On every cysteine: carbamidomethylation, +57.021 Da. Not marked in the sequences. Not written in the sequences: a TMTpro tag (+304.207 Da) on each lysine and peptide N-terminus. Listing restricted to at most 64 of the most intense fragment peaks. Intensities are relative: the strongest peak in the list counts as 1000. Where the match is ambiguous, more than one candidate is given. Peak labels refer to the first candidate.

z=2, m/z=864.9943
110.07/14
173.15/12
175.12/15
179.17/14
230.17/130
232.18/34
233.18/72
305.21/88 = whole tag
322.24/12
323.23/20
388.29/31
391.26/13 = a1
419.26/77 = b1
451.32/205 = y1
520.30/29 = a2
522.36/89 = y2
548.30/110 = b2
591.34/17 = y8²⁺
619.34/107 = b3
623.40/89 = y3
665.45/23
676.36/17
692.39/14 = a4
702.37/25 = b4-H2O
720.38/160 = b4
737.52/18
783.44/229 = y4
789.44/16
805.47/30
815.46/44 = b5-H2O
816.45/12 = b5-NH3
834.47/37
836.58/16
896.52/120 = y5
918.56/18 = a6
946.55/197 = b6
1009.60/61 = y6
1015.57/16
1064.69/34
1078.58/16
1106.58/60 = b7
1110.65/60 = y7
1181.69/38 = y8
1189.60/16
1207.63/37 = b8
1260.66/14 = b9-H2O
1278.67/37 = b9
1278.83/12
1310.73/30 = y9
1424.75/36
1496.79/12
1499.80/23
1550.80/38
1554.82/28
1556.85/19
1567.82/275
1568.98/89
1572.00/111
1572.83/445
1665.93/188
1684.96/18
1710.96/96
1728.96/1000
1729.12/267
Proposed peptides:
#1 NEATLICTAK - 0.99
Error: +0.2 ppm | Explained intensity: 38% | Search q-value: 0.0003 | Source protein: Nectin cell adhesion molecule 3 (NECTIN2, A0A9F2KTT2) | Position in protein: 265-274 | Organism: Python bivittatus | Observed mass: 1727.974 Da | Residues whose order the peaks leave open: none

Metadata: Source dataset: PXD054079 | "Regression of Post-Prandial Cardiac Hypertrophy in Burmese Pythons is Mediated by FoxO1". The analysed material came from Python bivittatus. The sample: material: heart ventricle tissue; mixed: pooled feeding timepoints (TMT multiplex). The digesting enzyme was trypsin. Data were collected on Q Exactive HF-X. These are deconvoluted peaks, so an ion of higher charge, the precursor included, can appear at its 1+ m/z.